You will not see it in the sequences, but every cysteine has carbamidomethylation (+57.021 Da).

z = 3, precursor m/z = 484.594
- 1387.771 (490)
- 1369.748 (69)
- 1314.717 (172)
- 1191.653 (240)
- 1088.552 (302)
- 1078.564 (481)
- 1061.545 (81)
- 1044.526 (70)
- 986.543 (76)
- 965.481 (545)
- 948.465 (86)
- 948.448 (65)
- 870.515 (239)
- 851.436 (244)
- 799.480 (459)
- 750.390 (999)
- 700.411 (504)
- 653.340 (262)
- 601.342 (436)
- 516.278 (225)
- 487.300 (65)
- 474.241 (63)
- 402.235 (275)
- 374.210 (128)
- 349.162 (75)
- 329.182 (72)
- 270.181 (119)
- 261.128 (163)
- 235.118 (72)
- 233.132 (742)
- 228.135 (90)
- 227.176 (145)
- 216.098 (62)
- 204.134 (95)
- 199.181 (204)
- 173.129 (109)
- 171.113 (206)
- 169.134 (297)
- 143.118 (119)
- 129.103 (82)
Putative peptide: M[+15.9949]IILNTPHNPTGK
Reliability: confident, 99%
Modified residues: oxidation on M1 | Cleavages seen: 9 of 12 | Order taken from the database: M1-I2, P10-T11, G12-K13
Peak assignments: 129.10 [y1-H2O]; 199.18 [int II-CO]; 204.13 [y2]; 216.10 [int NT]; 227.18 [int II]; 228.14 [int LN]; 233.13 [a2]; 235.12 [int PH]; 261.13 [b2]; 329.18 [int LNT]; 349.16 [int PHN]; 374.21 [b3]; 402.24 [y4]; 474.24 [y9-H2O++]; 487.30 [b4]; 516.28 [y5]; 601.34 [b5]; 653.34 [y6]; 750.39 [y7]; 851.44 [y8]; 948.45 [y9-NH3]; 965.48 [y9]; 986.54 [b9-CH4SO]; 1061.55 [y10-NH3]; 1078.56 [y10]; 1191.65 [y11]

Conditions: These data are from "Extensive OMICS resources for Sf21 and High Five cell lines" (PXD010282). The study's record names Spodoptera frugiperda and Trichoplusia ni. Sample details: strain: High Five; material: cells; extract: tryptic peptides, high pH reversed-phase prefractionated; method: MaxQuant Andromeda peak list, HCD FTMS. The enzyme used for digestion was trypsin. Where isotope peaks gave a fragment's charge, it was converted to its singly charged m/z.